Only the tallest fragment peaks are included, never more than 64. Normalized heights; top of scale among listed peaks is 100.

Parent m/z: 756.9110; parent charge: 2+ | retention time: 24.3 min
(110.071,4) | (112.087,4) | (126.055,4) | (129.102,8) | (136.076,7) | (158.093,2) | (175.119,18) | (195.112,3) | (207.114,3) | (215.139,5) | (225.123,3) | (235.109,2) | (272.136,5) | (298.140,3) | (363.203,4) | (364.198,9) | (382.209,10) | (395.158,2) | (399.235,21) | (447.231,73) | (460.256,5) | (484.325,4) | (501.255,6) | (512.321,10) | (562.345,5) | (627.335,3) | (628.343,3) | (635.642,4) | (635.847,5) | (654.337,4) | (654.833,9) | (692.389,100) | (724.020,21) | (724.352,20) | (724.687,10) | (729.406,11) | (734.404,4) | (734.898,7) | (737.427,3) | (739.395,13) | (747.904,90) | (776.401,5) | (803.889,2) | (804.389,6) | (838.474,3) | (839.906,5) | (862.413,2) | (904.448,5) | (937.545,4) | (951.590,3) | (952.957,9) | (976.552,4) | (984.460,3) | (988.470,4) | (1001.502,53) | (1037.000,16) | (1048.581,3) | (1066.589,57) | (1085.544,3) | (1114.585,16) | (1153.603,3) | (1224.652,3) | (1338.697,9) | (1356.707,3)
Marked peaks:
m/z 692.389: y13(2+)
m/z 747.904: parent-H2O(2+)
m/z 447.231: y4
m/z 1066.589: b10
m/z 1001.502: y10
m/z 399.235: b3
m/z 175.119: y1
m/z 1114.585: y11
m/z 382.209: b3-NH3
m/z 512.321: b4
m/z 1338.697: b13
m/z 501.255: y10(2+)
m/z 215.139: a2
m/z 904.448: y9
m/z 635.847: y12(2+)
m/z 272.136: y2-NH3
m/z 484.325: a4
m/z 112.087: immonium R-NH3
m/z 1224.652: b12
m/z 1048.581: b10-H2O
m/z 838.474: b8
m/z 737.427: b7
m/z 225.123: b2-H2O
m/z 627.335: y12-NH3(2+)
m/z 158.093: y1-NH3
Peptide call: EIRIPGATLDSANR [high]
Modified residues: none | Monoisotopic mass: 1511.8056 Da | Share of listed intensity explained: 68% | Bonds covered: 10 of 13 | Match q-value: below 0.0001 | Organism: Akkermansia muciniphila

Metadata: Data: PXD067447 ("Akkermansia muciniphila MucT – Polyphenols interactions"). The origin of the sample is Akkermansia muciniphila ATCC BAA-835. Peptides were generated by digestion with trypsin. The instrument was Orbitrap Exploris 480, and the fragmentation method was HCD.